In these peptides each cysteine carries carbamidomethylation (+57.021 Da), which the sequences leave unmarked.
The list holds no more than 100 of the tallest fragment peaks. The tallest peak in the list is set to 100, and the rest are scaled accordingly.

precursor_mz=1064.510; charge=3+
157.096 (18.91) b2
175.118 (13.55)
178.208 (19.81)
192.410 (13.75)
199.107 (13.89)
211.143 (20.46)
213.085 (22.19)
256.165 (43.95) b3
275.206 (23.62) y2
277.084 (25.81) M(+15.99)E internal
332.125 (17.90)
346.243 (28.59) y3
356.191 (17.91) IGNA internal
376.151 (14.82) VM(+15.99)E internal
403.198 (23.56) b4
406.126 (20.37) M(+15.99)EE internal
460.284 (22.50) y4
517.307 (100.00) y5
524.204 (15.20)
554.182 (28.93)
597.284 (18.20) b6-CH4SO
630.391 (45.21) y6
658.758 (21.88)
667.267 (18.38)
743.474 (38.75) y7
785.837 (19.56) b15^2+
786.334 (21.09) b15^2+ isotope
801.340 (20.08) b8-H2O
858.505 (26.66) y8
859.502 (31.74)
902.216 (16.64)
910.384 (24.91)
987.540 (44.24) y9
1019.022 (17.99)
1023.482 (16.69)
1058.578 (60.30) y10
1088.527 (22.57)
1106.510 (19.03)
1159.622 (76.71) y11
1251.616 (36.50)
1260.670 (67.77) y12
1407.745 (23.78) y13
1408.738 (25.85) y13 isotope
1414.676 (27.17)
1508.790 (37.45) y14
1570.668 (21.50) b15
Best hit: VGVM(+15.99)EEGTVVHDGDEITFTTAEDIIGNAKK
Confidence: 99%
PTMs: oxidation on M4
Chemical formula: C136H219N35O51S
Theoretical neutral mass: 3190.5340 Da
Matched intensity: 68%
From protein: Pyruvate kinase (Fjoh_1141, A5FKV1)
Residues: 77-106
Taxon: Flavobacterium johnsoniae
Neutral mass: 3190.508 Da
Order not fixed by the main ion series: V1-G2, E5-E15

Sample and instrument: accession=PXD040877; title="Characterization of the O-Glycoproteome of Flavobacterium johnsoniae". Taxon: Flavobacterium johnsoniae UW101. The sample: strain: UW101; material: soluble fraction; extract: SDS-PAGE gel bands, trypsin digest. The proteins underwent trypsin digestion. MS used: Orbitrap Fusion Lumos.